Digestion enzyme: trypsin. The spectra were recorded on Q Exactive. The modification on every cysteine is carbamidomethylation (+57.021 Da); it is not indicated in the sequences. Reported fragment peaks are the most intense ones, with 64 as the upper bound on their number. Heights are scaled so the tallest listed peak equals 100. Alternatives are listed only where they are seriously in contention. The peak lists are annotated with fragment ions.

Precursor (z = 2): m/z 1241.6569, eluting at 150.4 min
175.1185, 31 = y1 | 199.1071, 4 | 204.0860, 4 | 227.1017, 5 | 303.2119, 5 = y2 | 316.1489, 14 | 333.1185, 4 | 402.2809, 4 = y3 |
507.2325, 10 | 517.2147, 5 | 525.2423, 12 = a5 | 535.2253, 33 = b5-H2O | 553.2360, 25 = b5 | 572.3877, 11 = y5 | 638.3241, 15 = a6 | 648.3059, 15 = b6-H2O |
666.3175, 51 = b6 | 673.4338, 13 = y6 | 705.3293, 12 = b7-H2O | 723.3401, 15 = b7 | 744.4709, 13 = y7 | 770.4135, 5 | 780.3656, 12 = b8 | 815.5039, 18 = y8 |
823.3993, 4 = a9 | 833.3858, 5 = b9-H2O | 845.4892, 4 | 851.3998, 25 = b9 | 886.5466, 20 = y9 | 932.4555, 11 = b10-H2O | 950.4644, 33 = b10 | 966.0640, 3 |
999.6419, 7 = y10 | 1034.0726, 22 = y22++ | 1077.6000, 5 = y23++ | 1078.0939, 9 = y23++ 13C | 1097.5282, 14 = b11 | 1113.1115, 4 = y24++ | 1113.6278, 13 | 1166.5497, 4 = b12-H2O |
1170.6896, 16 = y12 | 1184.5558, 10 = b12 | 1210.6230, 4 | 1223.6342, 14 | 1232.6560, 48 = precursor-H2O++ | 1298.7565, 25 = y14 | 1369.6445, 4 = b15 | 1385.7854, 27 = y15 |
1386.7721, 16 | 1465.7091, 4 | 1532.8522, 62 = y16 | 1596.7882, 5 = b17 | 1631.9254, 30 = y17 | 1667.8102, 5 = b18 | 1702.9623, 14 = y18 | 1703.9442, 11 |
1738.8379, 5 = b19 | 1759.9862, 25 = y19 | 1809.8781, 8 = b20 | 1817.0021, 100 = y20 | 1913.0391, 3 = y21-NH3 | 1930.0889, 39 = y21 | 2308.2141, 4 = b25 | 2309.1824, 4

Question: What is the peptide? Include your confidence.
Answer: EQASHLGGAVFSGAGNIAAATGLVKR - 0.99